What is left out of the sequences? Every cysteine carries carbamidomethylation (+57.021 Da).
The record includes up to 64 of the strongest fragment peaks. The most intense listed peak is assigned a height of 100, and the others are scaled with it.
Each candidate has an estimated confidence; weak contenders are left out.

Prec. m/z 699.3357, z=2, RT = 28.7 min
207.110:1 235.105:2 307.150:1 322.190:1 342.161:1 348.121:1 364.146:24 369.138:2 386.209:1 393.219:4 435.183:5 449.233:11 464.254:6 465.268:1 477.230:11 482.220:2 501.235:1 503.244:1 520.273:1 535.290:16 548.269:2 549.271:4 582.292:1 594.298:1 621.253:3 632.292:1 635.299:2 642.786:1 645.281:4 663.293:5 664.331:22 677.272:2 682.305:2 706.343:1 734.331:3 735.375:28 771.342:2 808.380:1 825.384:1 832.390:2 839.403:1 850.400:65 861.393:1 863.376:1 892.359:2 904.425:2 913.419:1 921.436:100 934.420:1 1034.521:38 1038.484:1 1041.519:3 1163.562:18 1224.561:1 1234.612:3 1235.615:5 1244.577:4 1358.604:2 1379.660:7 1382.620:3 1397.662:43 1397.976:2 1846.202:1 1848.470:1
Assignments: a2 (207.110) | b2 (235.105) | y2 (322.190) | b3 (364.146) | y3 (393.219) | a4 (449.233) | y4 (464.254) | b4 (477.230) | a5 (520.273) | y5 (535.290) | b5 (548.269) | y11 2+ (582.292) | a6 (635.299) | b6-H2O (645.281) | b6 (663.293) | y6 (664.331) | b7 (734.331) | y7 (735.375) | y8-H2O (832.390) | y8 (850.400) | b8 (863.376) | y9-NH3 (904.425) | y9 (921.436) | b9 (934.420) | y10 (1034.521) | y11 (1163.562) | y12 (1234.612) | p (1397.662)
Ranking:
1. YAEIADAEAAAFR (prob. 0.99)
Formula: C62H92N16O21 | Mass error: -3.9 ppm | Share of listed intensity explained: 85% | Backbone bonds with an ion: 11 of 12 | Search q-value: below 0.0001 | Source protein: Band 7 domain-containing protein (PDIGIT_LOCUS8329, A0A9W4UFZ6) | Protein positions: 325-337 | Order not fixed by the main ion series: F12-R13

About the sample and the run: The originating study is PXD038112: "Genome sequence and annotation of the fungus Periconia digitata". Sample source (organism): Periconia digitata. Sample conditions: strain: Y3 (CNCM I-4278); material: mycelium. enzyme=trypsin. Mass spectrometer: timsTOF Pro.